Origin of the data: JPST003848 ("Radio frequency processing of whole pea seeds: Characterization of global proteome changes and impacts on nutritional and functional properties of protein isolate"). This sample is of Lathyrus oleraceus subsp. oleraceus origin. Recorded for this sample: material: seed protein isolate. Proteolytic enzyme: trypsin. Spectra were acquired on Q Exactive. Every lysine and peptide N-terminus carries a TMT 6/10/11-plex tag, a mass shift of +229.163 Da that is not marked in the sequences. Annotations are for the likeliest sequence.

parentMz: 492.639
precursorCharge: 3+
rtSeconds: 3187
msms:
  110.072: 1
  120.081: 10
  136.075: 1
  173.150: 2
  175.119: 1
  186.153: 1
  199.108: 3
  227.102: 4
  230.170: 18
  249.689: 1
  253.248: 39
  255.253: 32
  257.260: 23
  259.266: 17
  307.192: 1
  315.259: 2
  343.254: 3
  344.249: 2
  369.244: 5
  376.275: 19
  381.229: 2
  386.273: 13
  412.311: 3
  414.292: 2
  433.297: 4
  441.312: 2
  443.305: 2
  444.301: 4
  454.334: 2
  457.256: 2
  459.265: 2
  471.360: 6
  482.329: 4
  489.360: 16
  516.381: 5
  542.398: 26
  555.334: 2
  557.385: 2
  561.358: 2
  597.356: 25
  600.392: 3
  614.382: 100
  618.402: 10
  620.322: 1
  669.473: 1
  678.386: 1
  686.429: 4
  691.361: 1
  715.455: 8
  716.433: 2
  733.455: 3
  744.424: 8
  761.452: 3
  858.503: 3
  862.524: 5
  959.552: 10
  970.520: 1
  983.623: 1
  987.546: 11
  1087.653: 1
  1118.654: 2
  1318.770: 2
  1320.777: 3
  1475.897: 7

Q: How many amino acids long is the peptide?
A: Peptide length = 8 residues.

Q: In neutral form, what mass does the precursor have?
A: Neutral mass: 1474.895 Da; formula: (m/z − 1.00728) × 3.

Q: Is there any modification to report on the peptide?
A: No.

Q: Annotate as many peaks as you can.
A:
ion	m/z
y1 +K	376.275
y2 +L	489.360
y3 +E	618.402
y4 +P	715.455
y5 +F	862.524
b1 +R	386.273
b3 +LD	614.382
b4 +F	761.452
b4++	381.229
b5 +P	858.503
b6 +E	987.546
y3-H2O	600.392
b2-NH3	482.329
b3-NH3	597.356
b4-NH3	744.424
b6-NH3	970.520
a2	471.360
a4	733.455
a6	959.552
p	1475.897
internal PE-CO	199.108
internal PE	227.102
F immonium	120.081
whole tag	230.170

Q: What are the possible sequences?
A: RLDFPELK
Estimated confidence: 0.99

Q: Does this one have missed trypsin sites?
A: The count is 1, after R1.

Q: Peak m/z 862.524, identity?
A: The annotation at m/z 862.524 is y5, which stands for the last 5 residues (FPELK), charge 1+.